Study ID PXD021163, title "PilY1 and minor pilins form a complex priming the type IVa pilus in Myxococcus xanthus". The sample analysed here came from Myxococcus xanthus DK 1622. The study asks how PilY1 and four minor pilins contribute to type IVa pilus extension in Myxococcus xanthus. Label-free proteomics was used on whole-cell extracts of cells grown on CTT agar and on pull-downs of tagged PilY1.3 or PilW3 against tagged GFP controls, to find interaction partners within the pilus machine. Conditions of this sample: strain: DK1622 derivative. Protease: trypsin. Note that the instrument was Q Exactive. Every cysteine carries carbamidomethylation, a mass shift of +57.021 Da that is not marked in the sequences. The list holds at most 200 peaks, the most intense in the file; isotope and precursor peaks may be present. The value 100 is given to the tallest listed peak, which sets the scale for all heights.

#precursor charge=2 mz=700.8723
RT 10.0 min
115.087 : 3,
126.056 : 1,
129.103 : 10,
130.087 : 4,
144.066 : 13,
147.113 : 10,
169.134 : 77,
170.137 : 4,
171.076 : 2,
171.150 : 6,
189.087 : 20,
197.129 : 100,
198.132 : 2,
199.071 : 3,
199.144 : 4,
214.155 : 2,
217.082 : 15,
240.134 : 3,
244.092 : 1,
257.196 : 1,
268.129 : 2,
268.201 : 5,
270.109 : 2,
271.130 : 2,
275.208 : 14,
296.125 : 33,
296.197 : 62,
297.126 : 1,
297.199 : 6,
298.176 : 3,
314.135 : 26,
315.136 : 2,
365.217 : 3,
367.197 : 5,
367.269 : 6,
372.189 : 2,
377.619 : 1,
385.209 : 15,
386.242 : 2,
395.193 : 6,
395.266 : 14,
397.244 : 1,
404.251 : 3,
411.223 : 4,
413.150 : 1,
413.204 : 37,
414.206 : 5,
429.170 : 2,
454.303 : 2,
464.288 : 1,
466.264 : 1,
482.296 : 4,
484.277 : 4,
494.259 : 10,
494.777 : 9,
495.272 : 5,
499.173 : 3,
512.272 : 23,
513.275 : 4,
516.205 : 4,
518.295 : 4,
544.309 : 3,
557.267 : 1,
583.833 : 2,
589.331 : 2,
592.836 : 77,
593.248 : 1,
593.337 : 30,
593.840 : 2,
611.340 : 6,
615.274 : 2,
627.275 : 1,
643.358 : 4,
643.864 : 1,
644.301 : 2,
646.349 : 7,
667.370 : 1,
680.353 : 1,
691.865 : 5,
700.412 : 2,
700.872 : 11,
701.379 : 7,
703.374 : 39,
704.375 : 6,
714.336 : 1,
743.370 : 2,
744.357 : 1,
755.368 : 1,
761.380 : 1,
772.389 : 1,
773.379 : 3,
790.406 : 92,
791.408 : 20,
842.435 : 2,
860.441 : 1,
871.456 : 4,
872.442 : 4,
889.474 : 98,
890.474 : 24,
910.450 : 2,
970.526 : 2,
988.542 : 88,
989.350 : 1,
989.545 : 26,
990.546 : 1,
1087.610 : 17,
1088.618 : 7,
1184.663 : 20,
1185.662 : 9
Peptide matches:
#1 DTPVVVSGGANEKK [0.99]
Modified residues: none | Intensity explained: 92% | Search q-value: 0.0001 | Taxon: Myxococcus xanthus | Observed mass: 1399.730 Da | Order not fixed by the main ion series: none
Identified fragments:
- 129.103: y1-18
- 130.087: y1-17
- 147.113: y1
- 169.134: int(PV-28)
- 170.137: int(PV-28) M+1
- 171.150: int(VV-28)
- 189.087: a2
- 197.129: int(PV)
- 198.132: int(PV) M+1
- 199.071: b2-18
- 199.144: int(VV)
- 217.082: b2
- 244.092: int(NE)
- 257.196: y2-18
- 275.208: y2
- 296.125: b3-18
- 296.197: int(PVV)
- 297.126: b3-18 M+1
- 297.199: int(PVV) M+1
- 298.176: int(TPV)
- 314.135: b3
- 315.136: b3 M+1
- 372.189: int(NEK)
- 385.209: a4
- 386.242: y3-18
- 395.193: b4-18
- 395.266: int(PVVV)
- 397.244: int(TPVV)
- 404.251: y3
- 413.204: b4
- 414.206: b4 M+1
- 482.296: int(PVVVS)
- 484.277: a5
- 494.259: b5-18
- 494.777: y10^2+
- 512.272: b5
- 513.275: b5 M+1
- 518.295: y4
- 544.309: y11^2+
- 583.833: y12-18^2+
- 589.331: y5
- 592.836: y12^2+
- 593.337: y12^2+ M+1
- 593.840: y12^2+ M+2
- 611.340: b6
- 643.358: y13^2+
- 643.864: y13^2+ M+1
- 646.349: y6
- 691.865: parent-18^2+
- 700.872: parent^2+
- 701.379: parent^2+ M+1
- 703.374: y7
- 704.375: y7 M+1
- 772.389: y8-18
- 773.379: y8-17
- 790.406: y8
- 791.408: y8 M+1
- 871.456: y9-18
- 872.442: y9-17
- 889.474: y9
- 890.474: y9 M+1
- 970.526: y10-18
- 988.542: y10
- 989.545: y10 M+1
- 990.546: y10 M+2
- 1087.610: y11
- 1088.618: y11 M+1
- 1184.663: y12
- 1185.662: y12 M+1